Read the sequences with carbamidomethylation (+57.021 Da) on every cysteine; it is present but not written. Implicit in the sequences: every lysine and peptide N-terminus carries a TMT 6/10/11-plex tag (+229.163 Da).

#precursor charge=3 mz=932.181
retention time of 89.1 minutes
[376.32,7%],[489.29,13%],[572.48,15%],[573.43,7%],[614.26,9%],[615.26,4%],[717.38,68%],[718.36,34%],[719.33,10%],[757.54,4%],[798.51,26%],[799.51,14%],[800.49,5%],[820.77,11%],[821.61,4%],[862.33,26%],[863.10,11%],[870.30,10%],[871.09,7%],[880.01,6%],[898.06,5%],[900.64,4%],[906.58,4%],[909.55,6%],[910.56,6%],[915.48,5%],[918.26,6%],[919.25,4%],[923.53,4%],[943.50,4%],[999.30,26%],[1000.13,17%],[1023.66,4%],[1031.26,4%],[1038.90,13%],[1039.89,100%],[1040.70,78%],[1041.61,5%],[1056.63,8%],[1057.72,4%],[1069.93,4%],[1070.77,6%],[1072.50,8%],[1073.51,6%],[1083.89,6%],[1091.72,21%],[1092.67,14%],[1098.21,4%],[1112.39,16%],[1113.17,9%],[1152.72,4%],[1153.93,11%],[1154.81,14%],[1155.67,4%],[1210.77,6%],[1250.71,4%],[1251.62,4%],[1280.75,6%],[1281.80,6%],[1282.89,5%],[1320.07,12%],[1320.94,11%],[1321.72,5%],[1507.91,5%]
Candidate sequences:
  GSDLDPEEPIKVEEPEPVK - 99%
Formula: C116[13C]12H207N24[15N]3O41 | Bonds covered: 9 of 18 | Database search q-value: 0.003 | Protein's organism: Homo sapiens | Neutral mass: 2793.521 Da
Peak annotations:
376.32	y1
489.29	b3
572.48	y3
573.43	y3 M+1
717.38	b5
718.36	b5 M+1
798.51	y5
799.51	y5 M+1
820.77	b11++
862.33	y11++
870.30	b12++
909.55	y6-H2O
943.50	b7
999.30	b14++
1039.89	y14++
1056.63	y7
1057.72	y7 M+1
1072.50	b8
1073.51	b8 M+1
1112.39	b16++
1153.93	y16++

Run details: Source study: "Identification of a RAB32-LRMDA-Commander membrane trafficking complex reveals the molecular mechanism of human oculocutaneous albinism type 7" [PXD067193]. The sample was obtained from Homo sapiens. Conditions of this sample: material: GFP-trap pulldown from cultured cells; treatment: GFP-trap pull-down; method: TMT 10plex, high-pH fractionated, SPS-MS3, Proteome Discoverer result file. The protease here was trypsin. Peptides were fragmented with CID. The fragment scans are low resolution (about ±0.5 m/z).